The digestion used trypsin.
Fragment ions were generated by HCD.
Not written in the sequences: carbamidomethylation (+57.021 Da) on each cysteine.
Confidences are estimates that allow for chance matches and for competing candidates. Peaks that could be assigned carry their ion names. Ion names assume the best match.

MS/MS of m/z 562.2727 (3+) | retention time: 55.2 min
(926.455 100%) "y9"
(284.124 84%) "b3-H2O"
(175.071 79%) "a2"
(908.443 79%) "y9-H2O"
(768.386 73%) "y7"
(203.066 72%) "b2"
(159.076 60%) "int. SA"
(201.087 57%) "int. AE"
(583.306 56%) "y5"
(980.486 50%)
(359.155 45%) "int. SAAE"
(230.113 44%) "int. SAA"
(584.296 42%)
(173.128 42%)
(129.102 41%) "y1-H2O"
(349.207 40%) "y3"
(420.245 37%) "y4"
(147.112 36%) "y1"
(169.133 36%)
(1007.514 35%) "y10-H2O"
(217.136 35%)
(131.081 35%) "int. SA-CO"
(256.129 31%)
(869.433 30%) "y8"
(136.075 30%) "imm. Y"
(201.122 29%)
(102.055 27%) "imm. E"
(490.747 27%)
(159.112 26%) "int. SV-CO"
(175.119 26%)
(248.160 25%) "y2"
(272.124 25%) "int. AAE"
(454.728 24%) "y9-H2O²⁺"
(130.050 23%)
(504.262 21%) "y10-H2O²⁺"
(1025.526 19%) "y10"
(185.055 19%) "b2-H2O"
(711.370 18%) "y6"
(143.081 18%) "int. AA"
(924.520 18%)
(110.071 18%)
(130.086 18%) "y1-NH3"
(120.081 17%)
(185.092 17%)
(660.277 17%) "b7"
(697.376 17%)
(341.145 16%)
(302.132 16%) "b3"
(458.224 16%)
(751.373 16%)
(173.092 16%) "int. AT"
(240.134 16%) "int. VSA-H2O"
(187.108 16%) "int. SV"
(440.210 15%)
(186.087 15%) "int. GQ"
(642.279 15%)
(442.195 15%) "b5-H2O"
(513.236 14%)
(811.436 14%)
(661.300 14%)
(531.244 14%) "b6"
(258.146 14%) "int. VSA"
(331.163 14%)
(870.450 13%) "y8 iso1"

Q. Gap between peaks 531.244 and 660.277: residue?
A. The gap comes to 129.033. The residue that fits is glutamate (E), residue mass 129.043.

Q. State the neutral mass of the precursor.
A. Computed: 1683.796 Da. Method: (m/z − 1.00728) × 3.

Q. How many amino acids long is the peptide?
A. Number of residues: 17.

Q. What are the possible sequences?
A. DSVSAAEVGTGQYATTK
P(correct): 0.99
Other contenders: n/a